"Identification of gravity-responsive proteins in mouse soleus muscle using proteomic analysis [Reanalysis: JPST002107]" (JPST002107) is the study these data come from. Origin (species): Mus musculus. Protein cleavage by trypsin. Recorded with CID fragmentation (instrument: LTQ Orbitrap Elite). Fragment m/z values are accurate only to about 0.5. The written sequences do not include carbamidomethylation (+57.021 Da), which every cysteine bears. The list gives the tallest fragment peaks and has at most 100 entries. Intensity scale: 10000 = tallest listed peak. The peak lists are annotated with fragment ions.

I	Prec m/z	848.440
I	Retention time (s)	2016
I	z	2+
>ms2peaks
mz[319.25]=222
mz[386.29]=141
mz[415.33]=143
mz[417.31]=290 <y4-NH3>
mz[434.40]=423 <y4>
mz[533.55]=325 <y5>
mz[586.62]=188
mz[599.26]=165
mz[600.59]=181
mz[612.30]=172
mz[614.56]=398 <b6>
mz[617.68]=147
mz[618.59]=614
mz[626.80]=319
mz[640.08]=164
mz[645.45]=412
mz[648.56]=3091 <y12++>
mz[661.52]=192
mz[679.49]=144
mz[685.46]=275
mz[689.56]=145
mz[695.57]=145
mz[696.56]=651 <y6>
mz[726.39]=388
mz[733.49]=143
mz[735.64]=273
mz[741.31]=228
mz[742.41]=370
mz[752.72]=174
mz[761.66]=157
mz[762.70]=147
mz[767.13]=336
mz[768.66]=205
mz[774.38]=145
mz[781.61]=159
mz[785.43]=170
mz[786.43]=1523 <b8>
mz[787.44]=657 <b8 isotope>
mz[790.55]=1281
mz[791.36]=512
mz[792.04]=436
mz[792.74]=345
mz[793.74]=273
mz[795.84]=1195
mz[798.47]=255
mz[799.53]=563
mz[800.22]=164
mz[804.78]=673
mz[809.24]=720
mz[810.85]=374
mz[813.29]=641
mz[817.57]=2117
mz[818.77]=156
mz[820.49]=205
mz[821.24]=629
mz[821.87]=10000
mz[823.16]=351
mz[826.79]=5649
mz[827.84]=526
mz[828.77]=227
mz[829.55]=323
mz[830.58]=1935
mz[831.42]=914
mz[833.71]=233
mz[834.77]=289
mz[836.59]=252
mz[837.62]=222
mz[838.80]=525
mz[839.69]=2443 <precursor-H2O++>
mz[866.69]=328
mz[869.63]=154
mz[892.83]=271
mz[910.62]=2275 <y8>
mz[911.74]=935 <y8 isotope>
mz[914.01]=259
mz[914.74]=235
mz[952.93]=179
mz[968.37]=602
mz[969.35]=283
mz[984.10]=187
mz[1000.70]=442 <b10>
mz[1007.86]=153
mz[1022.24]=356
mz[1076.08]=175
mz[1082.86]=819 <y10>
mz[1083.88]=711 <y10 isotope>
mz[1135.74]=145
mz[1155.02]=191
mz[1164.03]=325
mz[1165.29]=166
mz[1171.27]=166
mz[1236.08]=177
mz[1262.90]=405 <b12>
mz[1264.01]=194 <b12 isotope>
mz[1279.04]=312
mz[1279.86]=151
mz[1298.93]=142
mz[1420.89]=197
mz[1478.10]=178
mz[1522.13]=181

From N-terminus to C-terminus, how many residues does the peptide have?
16 residues long.

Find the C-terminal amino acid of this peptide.
Arginine, R.

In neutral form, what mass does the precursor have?
Result 1694.865 Da; calc: (m/z − 1.00728) × 2.

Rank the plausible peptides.
TVAEGRGDTLYVGTTR (0.98)

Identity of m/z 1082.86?
What appears at m/z 1082.86 is y10, namely the last 10 residues (GDTLYVGTTR), charge 1+.

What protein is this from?
Echinoderm microtubule-associated protein-like 2 (Eml2, Q7TNG5), residues 342 to 357.

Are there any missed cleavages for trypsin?
It contains 1, located after R6.

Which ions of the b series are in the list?
b6, b8, b10 and b12.